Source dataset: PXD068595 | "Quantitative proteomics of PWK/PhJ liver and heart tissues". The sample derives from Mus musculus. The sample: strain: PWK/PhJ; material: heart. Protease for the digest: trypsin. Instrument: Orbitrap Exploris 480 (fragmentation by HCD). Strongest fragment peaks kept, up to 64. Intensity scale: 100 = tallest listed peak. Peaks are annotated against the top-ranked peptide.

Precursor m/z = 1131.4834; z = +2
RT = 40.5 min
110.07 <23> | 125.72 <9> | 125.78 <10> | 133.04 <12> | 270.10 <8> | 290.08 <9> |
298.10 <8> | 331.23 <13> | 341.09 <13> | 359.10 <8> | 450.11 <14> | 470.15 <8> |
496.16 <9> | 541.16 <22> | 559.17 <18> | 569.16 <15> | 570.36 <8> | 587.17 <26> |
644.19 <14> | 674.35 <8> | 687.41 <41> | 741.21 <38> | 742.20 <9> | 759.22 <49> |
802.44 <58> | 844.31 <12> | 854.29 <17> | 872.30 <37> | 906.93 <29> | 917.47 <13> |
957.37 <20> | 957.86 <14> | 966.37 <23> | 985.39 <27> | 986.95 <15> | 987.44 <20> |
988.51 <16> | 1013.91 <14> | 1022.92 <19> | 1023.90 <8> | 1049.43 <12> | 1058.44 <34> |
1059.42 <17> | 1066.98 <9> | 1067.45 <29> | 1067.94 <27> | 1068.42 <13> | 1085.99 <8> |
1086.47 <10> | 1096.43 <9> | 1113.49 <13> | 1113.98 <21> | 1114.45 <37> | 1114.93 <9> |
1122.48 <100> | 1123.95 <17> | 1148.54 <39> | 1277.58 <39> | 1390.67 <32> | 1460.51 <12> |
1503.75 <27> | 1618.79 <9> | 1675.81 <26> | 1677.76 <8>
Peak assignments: y3 = 331.23; y6 = 687.41; y7 = 802.44; y8 = 917.47; y9 = 988.51; y10 = 1148.54; y11 = 1277.58; y12 = 1390.67; y13 = 1503.75; y14 = 1618.79; y15 = 1675.81; y16++ = 906.93; y17++ = 986.95; b2 = 290.08; b3 = 450.11; b4 = 587.17; b5 = 644.19; b6 = 759.22; b7 = 872.30; b8 = 985.39; b12 = 1460.51; b16++ = 966.37; b17++ = 1022.92; b18++ = 1058.44; b4-H2O = 569.16; b6-H2O = 741.21; b7-H2O = 854.29; b9-H2O = 1096.43; b16-H2O++ = 957.37; b16-NH3++ = 957.86; b17-H2O++ = 1013.91; b18-H2O++ = 1049.43; a4 = 559.17; a7 = 844.31; precursor-H2O++ = 1122.48; internal C(+57.02)H-CO = 270.10; internal C(+57.02)H = 298.10; internal C(+57.02)HGD = 470.15; immonium H = 110.07; immonium C(cam) = 133.04; y17++ isotope = 987.44
Call: EC(+57.02)C(+57.02)HGDLLEC(+57.02)ADDRAELAK - 99%
Modified residues: carbamidomethylation on C2, carbamidomethylation on C3 and carbamidomethylation on C10
Monoisotopic mass: 2260.9511 Da
Error: +0.5 ppm
Matched intensity: 75%
Bond coverage: 15 of 18
Species: Mus musculus
Measured neutral mass: 2260.952 Da
Stretches of unproven order: E1-C2, R14-E16